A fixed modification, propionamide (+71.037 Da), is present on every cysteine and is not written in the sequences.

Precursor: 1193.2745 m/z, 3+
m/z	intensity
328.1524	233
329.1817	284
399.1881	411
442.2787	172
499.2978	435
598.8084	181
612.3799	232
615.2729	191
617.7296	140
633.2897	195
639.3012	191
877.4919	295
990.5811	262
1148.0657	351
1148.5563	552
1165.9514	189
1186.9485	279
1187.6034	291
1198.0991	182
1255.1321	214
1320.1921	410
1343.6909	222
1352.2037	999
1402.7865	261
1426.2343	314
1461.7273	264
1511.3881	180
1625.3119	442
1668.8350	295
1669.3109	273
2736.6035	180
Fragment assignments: [(442.28, "y4"), (499.30, "y5 +G"), (612.38, "y6 +L"), (877.49, "y8 +HQ"), (990.58, "y9 +I"), (1402.79, "y13"), (1148.56, "y22^2"), (1198.10, "y23^2 +V"), (1426.23, "y27^2"), (1461.73, "y28^2 +A"), (1625.31, "y31^2 +PTE"), (1668.84, "y32^2 +S"), (329.18, "b3 +QLS"), (1343.69, "y26-H2O^2"), (639.30, "b6-NH3"), (1187.60, "prec-NH3^3"), (328.15, "int(PTE)"), (399.19, "int(PTEA)")]
Best hit: QLSPTEAFPVLVGDM[Oxidation]DN[Deamidated]SGSLNAQVIHQLGPGLR
P(correct): 65%
Precursor neutral mass: 3576.802 Da

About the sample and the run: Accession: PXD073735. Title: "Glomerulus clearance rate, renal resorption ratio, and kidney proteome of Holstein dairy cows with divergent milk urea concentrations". Source organism: Bos taurus. The digestion used trypsin. MS/MS acquired on Q Exactive HF.